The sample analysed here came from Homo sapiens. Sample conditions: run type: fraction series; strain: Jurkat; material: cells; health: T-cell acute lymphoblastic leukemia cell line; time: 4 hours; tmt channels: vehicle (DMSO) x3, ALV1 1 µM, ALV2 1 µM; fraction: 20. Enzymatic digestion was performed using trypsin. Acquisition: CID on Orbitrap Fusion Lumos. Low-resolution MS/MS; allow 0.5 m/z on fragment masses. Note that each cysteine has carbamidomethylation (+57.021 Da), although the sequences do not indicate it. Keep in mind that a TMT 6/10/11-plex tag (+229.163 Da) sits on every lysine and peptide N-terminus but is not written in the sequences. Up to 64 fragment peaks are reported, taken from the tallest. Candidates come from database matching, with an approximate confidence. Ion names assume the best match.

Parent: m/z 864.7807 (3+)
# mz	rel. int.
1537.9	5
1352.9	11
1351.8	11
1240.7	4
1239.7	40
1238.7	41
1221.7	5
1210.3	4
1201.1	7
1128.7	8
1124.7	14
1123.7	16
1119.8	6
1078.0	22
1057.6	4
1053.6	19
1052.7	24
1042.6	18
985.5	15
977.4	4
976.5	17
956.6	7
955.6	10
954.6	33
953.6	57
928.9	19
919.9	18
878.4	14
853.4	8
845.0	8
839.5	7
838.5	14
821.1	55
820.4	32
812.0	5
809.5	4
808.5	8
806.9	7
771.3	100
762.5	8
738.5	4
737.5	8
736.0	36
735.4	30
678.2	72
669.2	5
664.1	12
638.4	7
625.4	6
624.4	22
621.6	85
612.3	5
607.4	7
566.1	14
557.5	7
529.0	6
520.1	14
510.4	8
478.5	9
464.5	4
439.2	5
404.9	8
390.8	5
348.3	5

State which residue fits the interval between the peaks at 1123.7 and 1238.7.
gap=115.0; residue=aspartate (D); residue mass=115.0

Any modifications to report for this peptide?
None.

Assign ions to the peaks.
y3 439.2, y4 510.4, y5 624.4, y6 737.5, y7 838.5, y8 953.6, y9 1052.7, y10 1123.7, y11 1238.7, y12 1351.8, b4 638.4, b5(2+) 348.3, b6 808.5, b6(2+) 404.9, b7(2+) 478.5, b8(2+) 529.0, b9(2+) 557.5, b10(2+) 621.6, b11(2+) 678.2, b12(2+) 735.4, b13(2+) 771.3, b14(2+) 820.4, b15(2+) 878.4, b16(2+) 928.9, b17(2+) 985.5, b19(2+) 1078.0, y5-17 607.4, y11-17 1221.7, b8-18(2+) 520.1, b16-18(2+) or b16-17(2+) 919.9, y5 M+1 625.4, y6 M+1 738.5, b6 M+1 809.5, y7 M+1 839.5, y8 M+1 954.6, y9 M+1 1053.6, y10 M+1 1124.7, y11 M+1 1239.7, y12 M+1 1352.9

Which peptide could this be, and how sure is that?
1. GVHDGLFTGQIDAVDTLNATYR, 99%